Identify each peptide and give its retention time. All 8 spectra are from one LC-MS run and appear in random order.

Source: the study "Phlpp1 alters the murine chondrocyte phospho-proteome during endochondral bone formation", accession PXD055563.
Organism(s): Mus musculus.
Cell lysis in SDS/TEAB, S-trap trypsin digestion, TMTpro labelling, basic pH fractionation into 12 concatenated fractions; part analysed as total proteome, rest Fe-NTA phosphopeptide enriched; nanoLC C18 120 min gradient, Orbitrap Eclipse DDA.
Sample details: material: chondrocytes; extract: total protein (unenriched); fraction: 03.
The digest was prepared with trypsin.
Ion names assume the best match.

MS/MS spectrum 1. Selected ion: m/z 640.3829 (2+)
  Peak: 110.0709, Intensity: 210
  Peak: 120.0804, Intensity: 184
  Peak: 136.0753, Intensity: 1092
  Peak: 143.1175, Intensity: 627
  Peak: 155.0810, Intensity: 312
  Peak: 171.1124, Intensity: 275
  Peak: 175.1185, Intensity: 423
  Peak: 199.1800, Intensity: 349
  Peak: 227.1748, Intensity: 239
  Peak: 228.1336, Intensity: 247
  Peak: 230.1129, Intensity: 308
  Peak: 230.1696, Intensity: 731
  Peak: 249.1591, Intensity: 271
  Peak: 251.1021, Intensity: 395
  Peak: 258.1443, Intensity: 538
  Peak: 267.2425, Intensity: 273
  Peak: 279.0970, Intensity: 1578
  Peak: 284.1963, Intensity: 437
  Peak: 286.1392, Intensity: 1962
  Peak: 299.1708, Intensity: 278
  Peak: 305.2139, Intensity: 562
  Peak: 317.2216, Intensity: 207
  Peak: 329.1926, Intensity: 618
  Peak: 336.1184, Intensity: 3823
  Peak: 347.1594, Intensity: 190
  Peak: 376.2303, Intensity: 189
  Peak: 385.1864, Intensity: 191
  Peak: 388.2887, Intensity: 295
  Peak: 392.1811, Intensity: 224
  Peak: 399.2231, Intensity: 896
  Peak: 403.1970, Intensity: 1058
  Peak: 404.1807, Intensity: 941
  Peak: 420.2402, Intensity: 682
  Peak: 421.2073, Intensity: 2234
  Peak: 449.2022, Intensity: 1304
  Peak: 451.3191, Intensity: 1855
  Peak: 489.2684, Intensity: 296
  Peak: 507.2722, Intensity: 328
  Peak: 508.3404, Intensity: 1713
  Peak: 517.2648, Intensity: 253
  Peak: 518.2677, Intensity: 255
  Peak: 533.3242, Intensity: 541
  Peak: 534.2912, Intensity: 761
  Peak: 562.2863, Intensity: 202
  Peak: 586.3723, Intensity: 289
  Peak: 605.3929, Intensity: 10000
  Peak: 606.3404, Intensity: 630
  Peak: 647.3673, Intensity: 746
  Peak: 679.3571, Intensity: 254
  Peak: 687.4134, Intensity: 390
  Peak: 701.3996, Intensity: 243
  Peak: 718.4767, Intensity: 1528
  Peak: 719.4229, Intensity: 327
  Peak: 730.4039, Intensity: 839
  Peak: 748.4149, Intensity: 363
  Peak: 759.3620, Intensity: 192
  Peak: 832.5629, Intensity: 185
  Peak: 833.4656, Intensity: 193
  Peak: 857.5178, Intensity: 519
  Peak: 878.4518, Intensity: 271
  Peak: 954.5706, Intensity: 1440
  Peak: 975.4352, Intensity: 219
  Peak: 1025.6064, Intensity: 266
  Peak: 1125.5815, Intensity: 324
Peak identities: y1 at 451.32; y2 at 508.34; y3 at 605.39; y4 at 718.48; b2 at 279.10; b3 at 336.12; b4 at 449.20; b5 at 562.29; a2 at 251.10; a4 at 421.21; a5 at 534.29; GI-CO internal at 143.12; PG internal at 155.08; GI internal at 171.11; II-CO internal at 199.18; II internal at 227.17; GII internal at 284.20; DGI internal at 286.14; DGII internal at 399.22; Imm-Y at 136.08; cleaved tag at 305.21
Match: YDGIILPGK(tmtpro)
Estimated probability: 99%
RT (min): 82.4

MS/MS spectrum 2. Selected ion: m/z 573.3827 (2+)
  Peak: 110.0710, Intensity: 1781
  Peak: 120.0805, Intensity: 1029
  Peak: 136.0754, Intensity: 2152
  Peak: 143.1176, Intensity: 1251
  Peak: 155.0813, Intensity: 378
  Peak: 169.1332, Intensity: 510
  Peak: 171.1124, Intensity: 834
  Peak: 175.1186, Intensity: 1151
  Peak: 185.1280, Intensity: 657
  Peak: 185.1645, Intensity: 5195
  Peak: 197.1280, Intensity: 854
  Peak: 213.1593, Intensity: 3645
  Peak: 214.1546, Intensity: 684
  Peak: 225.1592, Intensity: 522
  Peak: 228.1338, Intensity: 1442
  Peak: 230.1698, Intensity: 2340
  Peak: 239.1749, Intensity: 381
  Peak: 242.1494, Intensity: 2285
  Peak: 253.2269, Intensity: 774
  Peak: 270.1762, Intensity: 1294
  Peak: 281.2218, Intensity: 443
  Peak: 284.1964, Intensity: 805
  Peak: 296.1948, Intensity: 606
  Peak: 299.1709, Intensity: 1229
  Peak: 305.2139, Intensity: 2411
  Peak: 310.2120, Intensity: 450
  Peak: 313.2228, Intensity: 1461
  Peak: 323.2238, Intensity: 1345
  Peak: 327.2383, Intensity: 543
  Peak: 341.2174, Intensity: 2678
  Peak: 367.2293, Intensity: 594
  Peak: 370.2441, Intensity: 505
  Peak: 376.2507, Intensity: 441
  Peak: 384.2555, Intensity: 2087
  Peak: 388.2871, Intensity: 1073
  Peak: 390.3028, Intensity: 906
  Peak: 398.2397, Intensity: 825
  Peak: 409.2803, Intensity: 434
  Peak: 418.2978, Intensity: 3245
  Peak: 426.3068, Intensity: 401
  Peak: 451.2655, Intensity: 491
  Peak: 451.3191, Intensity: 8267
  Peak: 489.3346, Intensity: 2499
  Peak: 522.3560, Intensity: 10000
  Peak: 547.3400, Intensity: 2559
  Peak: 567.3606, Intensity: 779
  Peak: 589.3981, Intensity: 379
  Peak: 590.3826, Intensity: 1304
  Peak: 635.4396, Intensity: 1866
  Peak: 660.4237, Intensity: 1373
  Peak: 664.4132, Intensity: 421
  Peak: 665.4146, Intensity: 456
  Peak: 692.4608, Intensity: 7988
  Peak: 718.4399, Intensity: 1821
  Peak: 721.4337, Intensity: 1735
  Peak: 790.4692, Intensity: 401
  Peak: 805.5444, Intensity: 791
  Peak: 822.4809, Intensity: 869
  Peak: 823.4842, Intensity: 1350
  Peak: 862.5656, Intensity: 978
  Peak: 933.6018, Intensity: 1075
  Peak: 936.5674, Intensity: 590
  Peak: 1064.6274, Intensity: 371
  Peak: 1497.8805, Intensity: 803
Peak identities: y1 at 451.32; y2 at 522.36; y3 at 635.44; y4 at 692.46; y5 at 805.54; y6 at 862.57; y7 at 933.60; b2 at 213.16; b3 at 284.20; b4 at 341.22; a2 at 185.16; a4 at 313.22; GI-CO internal at 143.12; GI internal at 171.11; IA internal at 185.13; GIG internal at 228.13; IAG internal at 242.15; AGIG internal at 299.17; cleaved tag at 305.21
Match: VIAGIGLAK(tmtpro)
Estimated probability: 99%
RT (min): 74.4

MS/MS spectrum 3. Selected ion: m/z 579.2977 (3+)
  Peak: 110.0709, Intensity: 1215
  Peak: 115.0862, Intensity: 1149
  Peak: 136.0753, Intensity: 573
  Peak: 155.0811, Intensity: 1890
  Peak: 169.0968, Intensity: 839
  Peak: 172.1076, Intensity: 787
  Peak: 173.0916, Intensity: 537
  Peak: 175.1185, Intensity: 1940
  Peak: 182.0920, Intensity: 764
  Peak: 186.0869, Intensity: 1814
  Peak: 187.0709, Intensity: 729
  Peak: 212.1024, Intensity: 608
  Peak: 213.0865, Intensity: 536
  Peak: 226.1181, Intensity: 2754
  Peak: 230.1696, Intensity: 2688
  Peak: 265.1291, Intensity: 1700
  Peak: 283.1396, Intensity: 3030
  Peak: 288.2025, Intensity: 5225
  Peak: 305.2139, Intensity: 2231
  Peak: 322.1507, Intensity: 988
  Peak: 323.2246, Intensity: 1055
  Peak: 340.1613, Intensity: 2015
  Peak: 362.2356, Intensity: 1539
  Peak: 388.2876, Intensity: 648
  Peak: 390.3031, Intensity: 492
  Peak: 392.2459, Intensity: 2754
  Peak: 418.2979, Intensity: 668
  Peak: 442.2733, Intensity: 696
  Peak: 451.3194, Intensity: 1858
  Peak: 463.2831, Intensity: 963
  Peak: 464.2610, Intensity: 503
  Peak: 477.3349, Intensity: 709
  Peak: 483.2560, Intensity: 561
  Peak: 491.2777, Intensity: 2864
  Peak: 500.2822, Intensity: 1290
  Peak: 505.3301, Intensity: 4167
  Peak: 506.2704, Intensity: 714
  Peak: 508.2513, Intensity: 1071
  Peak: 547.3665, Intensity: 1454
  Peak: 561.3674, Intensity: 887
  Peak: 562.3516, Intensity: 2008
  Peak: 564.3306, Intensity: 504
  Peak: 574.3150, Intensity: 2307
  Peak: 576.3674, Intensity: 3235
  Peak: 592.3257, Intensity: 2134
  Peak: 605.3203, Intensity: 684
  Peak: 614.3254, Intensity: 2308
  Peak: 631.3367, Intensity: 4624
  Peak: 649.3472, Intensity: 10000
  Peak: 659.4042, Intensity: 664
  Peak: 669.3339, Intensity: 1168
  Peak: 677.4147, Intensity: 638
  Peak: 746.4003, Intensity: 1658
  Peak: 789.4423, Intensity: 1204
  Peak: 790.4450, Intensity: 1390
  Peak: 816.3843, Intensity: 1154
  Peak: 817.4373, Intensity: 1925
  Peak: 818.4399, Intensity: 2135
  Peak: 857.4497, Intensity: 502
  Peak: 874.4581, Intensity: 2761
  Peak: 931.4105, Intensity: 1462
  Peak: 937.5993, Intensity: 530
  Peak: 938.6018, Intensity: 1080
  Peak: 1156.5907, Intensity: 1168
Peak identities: y1 at 175.12; y2 at 288.20; y4 at 500.28; y5 at 614.33; y7 at 816.38; y8 at 931.41; b1 at 392.25; b2 at 505.33; b3 at 576.37; b4 at 677.41; y4-NH3 at 483.26; b4-H2O at 659.40; a2 at 477.33; cleaved tag at 305.21
Match: (tmtpro)-SLATQDSDNPDLR
Estimated probability: 99%
RT (min): 51.3

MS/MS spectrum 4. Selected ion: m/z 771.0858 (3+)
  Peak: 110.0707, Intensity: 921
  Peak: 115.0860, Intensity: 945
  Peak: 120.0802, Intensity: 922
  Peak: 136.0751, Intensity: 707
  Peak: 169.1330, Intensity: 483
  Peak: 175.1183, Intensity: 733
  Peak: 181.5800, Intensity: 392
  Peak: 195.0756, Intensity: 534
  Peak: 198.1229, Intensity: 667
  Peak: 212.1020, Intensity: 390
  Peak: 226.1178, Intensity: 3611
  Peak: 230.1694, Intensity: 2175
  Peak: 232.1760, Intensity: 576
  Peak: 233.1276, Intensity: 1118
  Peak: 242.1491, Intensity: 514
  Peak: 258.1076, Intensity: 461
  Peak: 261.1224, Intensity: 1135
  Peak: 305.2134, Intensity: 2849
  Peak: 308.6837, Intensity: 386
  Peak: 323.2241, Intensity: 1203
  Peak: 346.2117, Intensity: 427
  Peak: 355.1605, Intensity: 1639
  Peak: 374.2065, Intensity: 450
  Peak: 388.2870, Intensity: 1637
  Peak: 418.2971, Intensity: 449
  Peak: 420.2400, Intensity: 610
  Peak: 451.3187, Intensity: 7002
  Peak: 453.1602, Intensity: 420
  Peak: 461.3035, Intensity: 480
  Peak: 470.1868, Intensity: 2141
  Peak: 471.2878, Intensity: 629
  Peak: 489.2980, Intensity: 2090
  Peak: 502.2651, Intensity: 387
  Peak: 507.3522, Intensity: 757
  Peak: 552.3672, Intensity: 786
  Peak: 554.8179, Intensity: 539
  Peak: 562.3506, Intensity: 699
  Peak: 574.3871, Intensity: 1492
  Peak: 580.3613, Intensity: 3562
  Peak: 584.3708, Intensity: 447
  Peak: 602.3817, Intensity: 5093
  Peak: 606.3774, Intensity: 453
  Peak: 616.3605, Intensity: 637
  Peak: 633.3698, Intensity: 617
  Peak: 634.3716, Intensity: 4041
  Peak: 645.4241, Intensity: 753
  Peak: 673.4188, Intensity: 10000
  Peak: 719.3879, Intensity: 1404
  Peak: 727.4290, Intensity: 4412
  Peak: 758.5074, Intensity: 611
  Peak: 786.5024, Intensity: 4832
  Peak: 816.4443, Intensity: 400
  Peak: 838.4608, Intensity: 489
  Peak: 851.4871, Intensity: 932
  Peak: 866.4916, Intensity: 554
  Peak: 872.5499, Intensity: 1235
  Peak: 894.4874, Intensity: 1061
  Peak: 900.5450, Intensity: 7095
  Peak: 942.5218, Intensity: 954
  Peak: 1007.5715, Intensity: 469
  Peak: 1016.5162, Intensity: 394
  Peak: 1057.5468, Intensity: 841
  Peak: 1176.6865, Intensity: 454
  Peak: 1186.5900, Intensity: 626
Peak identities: y1 at 451.32; y2 at 580.36; y3 at 727.43; y5 at 942.52; y6 at 1057.55; y7 at 1186.59; b2 at 489.30; b3 at 602.38; b4 at 673.42; b5 at 786.50; b6 at 900.55; y2-H2O at 562.35; y4-NH3 at 838.46; b2-H2O at 471.29; b3-H2O at 584.37; a2 at 461.30; a3 at 574.39; a4 at 645.42; a5 at 758.51; a6 at 872.55; PQ-CO internal at 198.12; NP internal at 212.10; PQ internal at 226.12; QE internal at 258.11; PQE internal at 355.16; PQED internal at 470.19; Imm-F at 120.08; cleaved tag at 305.21
Match: (tmtpro)-PSLALNPQEDSQFEK(tmtpro)
Estimated probability: 99%
RT (min): 86.8

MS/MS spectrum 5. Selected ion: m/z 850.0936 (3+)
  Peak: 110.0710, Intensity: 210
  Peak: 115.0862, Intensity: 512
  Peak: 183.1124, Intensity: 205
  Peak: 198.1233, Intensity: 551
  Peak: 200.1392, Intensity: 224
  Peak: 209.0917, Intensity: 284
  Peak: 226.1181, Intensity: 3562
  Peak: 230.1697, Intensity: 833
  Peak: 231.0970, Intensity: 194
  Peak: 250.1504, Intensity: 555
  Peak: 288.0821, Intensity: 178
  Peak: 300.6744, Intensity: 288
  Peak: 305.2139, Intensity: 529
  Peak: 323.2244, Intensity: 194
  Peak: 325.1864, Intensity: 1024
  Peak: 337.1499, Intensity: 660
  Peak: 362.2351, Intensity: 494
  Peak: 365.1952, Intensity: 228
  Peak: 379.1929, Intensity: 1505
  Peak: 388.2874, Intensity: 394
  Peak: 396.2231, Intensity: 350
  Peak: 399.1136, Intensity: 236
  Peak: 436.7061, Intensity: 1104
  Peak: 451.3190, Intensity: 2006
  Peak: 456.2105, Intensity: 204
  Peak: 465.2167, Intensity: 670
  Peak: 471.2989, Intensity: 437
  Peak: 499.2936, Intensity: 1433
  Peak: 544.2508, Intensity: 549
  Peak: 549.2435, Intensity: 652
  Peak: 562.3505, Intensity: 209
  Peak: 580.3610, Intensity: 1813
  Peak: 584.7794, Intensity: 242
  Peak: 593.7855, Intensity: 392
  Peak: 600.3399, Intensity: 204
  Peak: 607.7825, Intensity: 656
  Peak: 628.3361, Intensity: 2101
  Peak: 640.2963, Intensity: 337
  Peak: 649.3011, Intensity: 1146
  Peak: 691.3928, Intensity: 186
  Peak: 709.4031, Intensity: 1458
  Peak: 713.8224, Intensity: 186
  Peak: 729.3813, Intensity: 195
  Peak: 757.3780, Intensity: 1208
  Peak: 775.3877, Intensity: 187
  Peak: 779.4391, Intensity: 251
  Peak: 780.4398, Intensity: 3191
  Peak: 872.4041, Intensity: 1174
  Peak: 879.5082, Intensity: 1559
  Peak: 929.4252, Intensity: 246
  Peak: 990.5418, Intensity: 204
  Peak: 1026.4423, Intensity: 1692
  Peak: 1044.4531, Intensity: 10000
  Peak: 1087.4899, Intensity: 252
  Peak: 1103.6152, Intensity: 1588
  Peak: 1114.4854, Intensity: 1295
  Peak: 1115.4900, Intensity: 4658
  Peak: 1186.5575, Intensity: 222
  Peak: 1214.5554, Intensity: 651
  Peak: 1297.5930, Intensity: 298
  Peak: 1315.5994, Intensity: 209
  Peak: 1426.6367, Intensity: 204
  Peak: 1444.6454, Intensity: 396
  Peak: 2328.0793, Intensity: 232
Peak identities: y1 at 451.32; y2 at 580.36; y3 at 709.40; y4 at 780.44; y5 at 879.51; b1 at 362.24; b2 at 499.29; b2++ at 250.15; b3 at 628.34; b4 at 757.38; b4++ at 379.19; b5 at 872.40; b5++ at 436.71; b6 at 929.43; b6++ at 465.22; b7 at 1044.45; b8 at 1115.49; b9 at 1214.56; b9++ at 607.78; b10 at 1315.60; b11 at 1444.65; y2-H2O at 562.35; y3-H2O at 691.39; y6-NH3 at 990.54; b6-H2O++ at 456.21; b7-H2O at 1026.44; b8-H2O++ at 549.24; b10-H2O at 1297.59; b10-H2O++ at 649.30; b11-H2O at 1426.64; b11-H2O++ at 713.82; a2 at 471.30; a3 at 600.34; a4 at 729.38; a8 at 1087.49; a9 at 1186.56; PQ-CO internal at 198.12; PQ internal at 226.12; TE internal at 231.10; N(deam)GD internal at 288.08; PQV internal at 325.19; PQVA internal at 396.22; Imm-H at 110.07; cleaved tag at 305.21
Match: (tmtpro)-GHEEN(deam)GDAVTEPQVAEEK(tmtpro)
Estimated probability: 99%
RT (min): 52.5

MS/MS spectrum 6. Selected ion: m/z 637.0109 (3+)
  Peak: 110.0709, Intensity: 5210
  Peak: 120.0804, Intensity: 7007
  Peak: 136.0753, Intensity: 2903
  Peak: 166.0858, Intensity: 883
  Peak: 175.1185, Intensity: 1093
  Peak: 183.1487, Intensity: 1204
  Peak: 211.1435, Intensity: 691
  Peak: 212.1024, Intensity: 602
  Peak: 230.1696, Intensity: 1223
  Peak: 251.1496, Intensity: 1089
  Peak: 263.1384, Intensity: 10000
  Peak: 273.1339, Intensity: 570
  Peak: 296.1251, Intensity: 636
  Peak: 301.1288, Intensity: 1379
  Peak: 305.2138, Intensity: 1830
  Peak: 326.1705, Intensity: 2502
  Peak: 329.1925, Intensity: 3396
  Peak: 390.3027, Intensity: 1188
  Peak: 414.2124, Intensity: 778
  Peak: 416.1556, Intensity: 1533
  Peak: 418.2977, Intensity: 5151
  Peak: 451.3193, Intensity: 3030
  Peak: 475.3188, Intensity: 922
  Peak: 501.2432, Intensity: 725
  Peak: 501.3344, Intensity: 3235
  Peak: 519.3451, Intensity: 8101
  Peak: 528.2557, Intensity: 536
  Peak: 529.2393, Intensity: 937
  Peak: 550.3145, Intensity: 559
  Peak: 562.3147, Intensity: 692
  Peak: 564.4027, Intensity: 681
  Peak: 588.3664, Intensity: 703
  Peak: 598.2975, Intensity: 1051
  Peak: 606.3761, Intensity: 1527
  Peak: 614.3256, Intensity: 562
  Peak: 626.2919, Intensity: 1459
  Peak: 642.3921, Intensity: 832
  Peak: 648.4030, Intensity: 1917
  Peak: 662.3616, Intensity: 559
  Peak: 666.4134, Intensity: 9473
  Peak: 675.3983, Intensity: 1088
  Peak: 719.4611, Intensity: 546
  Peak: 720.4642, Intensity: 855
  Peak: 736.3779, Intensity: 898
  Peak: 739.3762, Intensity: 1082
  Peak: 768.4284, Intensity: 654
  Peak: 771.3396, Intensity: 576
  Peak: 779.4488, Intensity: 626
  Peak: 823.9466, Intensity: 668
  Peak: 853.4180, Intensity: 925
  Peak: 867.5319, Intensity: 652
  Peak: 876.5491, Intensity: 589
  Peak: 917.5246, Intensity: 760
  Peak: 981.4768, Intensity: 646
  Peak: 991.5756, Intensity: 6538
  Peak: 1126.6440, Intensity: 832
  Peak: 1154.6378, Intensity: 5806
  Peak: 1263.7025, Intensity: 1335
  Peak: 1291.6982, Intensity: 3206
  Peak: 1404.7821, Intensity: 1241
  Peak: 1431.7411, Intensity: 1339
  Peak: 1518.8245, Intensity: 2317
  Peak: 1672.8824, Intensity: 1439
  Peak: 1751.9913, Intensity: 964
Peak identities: y1 at 166.09; y2 at 263.14; b1 at 418.30; b2 at 519.35; b3 at 666.41; b5 at 876.55; b6 at 991.58; b7 at 1154.64; b8 at 1291.70; b9 at 1404.78; b10 at 1518.82; b11++ at 823.95; b2-H2O at 501.33; b3-H2O at 648.40; a1 at 390.30; a7 at 1126.64; a8 at 1263.70; PL-CO internal at 183.15; PL internal at 211.14; HL internal at 251.15; YH-CO internal at 273.13; YH internal at 301.13; PLD internal at 326.17; YHL internal at 414.21; DYH internal at 416.16; YHLN internal at 528.26; LDYH internal at 529.24; PLDYH internal at 626.29; PLDYHL internal at 739.38; Imm-H at 110.07; Imm-F at 120.08; Imm-Y at 136.08; cleaved tag at 305.21
Match: (tmtpro)-LTFPLDYHLNQPF
Estimated probability: 99%
RT (min): 117.6

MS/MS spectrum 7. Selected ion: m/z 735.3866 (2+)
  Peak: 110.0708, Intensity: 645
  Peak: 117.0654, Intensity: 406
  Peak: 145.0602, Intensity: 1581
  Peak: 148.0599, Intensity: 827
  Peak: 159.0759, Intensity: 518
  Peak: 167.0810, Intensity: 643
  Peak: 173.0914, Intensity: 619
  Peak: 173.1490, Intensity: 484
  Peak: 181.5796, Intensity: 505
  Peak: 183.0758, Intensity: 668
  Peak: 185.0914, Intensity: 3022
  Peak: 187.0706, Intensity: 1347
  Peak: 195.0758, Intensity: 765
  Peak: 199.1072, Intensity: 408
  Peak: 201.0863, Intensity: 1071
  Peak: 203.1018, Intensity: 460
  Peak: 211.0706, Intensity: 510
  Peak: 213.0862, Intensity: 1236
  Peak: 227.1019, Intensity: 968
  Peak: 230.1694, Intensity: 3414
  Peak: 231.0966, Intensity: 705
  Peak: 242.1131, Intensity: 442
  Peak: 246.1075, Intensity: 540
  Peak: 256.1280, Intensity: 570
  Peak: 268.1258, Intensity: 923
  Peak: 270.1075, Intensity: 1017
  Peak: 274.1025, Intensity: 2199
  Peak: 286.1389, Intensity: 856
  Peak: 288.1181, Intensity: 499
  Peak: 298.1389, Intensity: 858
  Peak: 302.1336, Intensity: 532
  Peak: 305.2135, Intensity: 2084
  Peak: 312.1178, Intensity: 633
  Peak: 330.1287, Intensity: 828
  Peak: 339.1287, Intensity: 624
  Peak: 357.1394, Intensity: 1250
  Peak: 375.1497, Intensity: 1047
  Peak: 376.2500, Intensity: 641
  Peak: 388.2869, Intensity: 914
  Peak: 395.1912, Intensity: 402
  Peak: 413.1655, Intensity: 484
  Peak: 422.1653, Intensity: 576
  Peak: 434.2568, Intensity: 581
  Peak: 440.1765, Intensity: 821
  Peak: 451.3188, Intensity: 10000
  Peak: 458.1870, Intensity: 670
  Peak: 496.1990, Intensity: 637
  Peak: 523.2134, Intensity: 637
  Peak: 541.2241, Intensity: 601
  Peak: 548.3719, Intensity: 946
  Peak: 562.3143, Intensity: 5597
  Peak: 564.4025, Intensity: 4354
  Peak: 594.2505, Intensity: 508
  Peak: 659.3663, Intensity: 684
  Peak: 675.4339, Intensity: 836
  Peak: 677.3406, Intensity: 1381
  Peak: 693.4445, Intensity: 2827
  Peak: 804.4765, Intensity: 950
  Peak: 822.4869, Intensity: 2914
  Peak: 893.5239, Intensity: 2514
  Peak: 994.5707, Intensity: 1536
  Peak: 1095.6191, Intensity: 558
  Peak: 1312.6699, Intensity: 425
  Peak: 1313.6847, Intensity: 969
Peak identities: y1 at 451.32; y2 at 564.40; y3 at 693.44; y4 at 822.49; y5 at 893.52; y6 at 994.57; y7 at 1095.62; b2 at 145.06; b3 at 274.10; b4 at 375.15; y3-H2O at 675.43; y4-H2O at 804.48; b4-H2O at 357.14; b5-H2O at 458.19; a2 at 117.07; a3 at 246.11; GE-CO internal at 159.08; TA internal at 173.09; AE-H2O internal at 183.08; TT-H2O internal at 185.09; GE internal at 187.07; AE internal at 201.09; TT internal at 203.10; ET-H2O internal at 213.09; ET internal at 231.10; GET-H2O internal at 270.11; GET internal at 288.12; TAE internal at 302.13; AEE-H2O internal at 312.12; AEE internal at 330.13; cleaved tag at 305.21
Match: SGETTTAEEIK(tmtpro)
Estimated probability: 99%
RT (min): 43.6

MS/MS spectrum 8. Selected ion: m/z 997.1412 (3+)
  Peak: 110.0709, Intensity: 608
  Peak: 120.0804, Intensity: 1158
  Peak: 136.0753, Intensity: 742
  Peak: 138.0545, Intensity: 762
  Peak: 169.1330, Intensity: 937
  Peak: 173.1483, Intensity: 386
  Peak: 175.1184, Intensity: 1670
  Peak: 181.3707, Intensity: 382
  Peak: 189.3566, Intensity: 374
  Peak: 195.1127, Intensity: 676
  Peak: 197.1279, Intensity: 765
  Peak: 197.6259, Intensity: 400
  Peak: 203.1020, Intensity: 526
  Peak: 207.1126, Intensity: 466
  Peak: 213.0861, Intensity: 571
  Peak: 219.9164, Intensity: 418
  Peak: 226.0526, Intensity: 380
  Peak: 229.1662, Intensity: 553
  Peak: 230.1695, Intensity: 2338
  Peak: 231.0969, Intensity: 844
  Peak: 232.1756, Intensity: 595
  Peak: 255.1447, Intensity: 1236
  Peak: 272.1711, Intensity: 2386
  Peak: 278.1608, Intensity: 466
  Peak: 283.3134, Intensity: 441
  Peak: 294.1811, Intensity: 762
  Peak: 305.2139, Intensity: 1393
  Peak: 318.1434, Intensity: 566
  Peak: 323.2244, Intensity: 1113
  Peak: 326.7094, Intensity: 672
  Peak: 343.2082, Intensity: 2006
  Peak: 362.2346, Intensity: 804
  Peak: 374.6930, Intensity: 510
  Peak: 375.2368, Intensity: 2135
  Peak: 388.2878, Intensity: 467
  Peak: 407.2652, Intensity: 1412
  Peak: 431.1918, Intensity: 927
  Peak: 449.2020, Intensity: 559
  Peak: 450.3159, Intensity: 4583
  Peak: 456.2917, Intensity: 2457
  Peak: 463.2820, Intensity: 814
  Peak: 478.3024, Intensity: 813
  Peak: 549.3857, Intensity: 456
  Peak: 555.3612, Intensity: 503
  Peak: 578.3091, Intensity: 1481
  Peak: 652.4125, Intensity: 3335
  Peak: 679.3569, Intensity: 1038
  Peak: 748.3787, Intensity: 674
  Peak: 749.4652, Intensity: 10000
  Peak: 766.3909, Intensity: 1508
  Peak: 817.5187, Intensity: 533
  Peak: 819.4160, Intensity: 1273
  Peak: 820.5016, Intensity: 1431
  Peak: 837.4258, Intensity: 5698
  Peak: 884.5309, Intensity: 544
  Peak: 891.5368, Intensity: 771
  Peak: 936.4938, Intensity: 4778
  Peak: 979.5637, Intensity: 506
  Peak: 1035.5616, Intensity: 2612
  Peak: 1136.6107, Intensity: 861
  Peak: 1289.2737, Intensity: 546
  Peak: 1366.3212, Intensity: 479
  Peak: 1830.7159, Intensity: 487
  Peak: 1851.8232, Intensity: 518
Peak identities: y1 at 175.12; y2 at 272.17; y3 at 343.21; y4 at 456.29; y5 at 555.36; y6 at 652.41; y6++ at 326.71; y7 at 749.47; y7++ at 375.24; y8 at 820.50; y9 at 891.54; b1 at 362.23; b3 at 578.31; b4 at 679.36; b5 at 766.39; b6 at 837.43; b7 at 936.49; b8 at 1035.56; b9 at 1136.61; y2-NH3 at 255.14; b5-H2O at 748.38; b6-H2O at 819.42; PV-CO internal at 169.13; PP internal at 195.11; PV internal at 197.13; ET-CO internal at 203.10; ET-H2O internal at 213.09; ET internal at 231.10; PPV internal at 294.18; PPVI internal at 407.27; PPVIA internal at 478.30; cleaved tag at 305.21
Match: (tmtpro)-GSETSAVVTEEDDDDEDAAPPVIAPR
Estimated probability: 99%
RT (min): 74.5